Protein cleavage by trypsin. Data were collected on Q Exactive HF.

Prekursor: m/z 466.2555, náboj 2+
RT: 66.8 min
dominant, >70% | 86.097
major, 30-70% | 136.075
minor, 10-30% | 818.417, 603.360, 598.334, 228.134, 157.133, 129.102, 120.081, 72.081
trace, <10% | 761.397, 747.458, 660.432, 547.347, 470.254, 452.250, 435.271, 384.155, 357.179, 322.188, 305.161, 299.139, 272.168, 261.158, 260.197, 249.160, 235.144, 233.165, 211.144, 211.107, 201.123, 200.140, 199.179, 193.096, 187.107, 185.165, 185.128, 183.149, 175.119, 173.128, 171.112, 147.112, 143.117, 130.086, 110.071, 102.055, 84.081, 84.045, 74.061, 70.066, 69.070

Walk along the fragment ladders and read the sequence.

Taking the precursor at m/z 466.2555 with its charge of 2+, we get a neutral mass of 930.496 Da.

y ions: C-terminus first, starting mass water plus a proton (19.018):
y1 175.119: +156.101 = R
y2 322.188: +147.069 = F
y3 435.271: +113.083 = L/I
y4 598.334: +163.063 = Y
y5 761.397: +163.063 = Y
y6 818.417: +57.020 = G
Last y ion to whole peptide (MH+): 113.09 = L/I

The spectrum is assigned to IGYYLFR, calculated mass 930.496 Da. The masses do not tell L from I, so that choice is not read from the ladders.

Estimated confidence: 0.99
Marked peaks: immonium L/I at 86.097; immonium F at 120.081; immonium Y at 136.075; a2 at 143.117; b2 at 171.112; y1 at 175.119; int(LF-CO) at 233.165; int(LF) at 261.158; y2-NH3 at 305.161; y2 at 322.188; int(GYY) at 384.155; y3 at 435.271; y4 at 598.334; y5 at 761.397; y6 at 818.417